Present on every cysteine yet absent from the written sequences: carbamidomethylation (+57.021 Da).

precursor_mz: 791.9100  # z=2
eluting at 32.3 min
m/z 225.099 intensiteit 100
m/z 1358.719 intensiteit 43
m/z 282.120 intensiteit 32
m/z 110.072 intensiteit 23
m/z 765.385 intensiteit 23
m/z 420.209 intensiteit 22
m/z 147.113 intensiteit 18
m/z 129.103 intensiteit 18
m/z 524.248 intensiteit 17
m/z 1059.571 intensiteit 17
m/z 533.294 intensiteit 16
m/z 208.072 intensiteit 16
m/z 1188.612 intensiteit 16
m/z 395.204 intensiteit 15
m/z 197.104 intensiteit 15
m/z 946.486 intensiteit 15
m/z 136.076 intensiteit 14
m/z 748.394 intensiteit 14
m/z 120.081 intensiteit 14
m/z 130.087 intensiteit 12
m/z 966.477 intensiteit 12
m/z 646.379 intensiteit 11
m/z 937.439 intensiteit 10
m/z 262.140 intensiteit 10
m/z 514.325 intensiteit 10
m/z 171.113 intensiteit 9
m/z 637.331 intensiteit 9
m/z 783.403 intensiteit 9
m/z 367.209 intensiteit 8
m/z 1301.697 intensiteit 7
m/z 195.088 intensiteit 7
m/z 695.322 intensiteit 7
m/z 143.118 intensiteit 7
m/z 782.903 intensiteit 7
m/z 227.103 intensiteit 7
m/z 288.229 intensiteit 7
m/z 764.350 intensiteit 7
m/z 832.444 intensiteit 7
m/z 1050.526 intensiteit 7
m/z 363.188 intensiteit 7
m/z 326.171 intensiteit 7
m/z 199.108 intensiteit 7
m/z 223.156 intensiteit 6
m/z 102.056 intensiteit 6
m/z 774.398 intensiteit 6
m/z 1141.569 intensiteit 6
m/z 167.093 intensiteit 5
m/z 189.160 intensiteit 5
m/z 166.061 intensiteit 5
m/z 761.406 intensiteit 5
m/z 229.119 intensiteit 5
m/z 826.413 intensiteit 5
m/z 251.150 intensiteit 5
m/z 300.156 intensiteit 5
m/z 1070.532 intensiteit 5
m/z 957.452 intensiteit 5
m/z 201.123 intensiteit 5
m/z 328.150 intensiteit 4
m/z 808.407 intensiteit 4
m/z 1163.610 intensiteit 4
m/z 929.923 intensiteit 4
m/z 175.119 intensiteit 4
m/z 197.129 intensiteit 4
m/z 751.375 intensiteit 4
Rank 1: SHGLELNADILGTDK
Match confidence: confident
Mods: none
Formula: C67H111N19O25
Calculated monoisotopic mass: 1581.7999 Da
Precursor mass error: +3.5 ppm
Explained intensity: 74%
From protein: Apolipoprotein B-100 (APOB, P04114)
Location: 1621-1635
Order not fixed by the main ion series: none
What each peak is:
| m/z | ion |
|---|---|
| 102.056 | Imm-E |
| 110.072 | Imm-H |
| 129.103 | y1-H2O+ |
| 130.087 | y1-NH3+ |
| 143.118 | int(GL-CO) |
| 147.113 | y1+ |
| 167.093 | int(HG-CO) |
| 171.113 | int(GL) |
| 195.088 | int(HG) |
| 197.104 | a2+ |
| 201.123 | int(DI-CO) |
| 225.099 | b2+ |
| 229.119 | int(DI) |
| 262.140 | y2+ |
| 282.120 | b3+ |
| 300.156 | int(GLE) |
| 363.188 | y3+ |
| 367.209 | a4+ |
| 395.204 | b4+ |
| 420.209 | y4+ |
| 524.248 | b5+ |
| 533.294 | y5+ |
| 637.331 | b6+ |
| 646.379 | y6+ |
| 748.394 | y14++ |
| 751.375 | b7+ |
| 761.406 | y7+ |
| 782.903 | parent-H2O++ |
| 783.403 | parent-H2O++ iso1 |
| 832.444 | y8+ |
| 937.439 | b9+ |
| 946.486 | y9+ |
| 1050.526 | b10+ |
| 1059.571 | y10+ |
| 1163.610 | b11+ |
| 1188.612 | y11+ |
| 1301.697 | y12+ |
| 1358.719 | y13+ |

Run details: The specimen is from Homo sapiens. Sample details: material: blood plasma. Acquired with HCD fragmentation.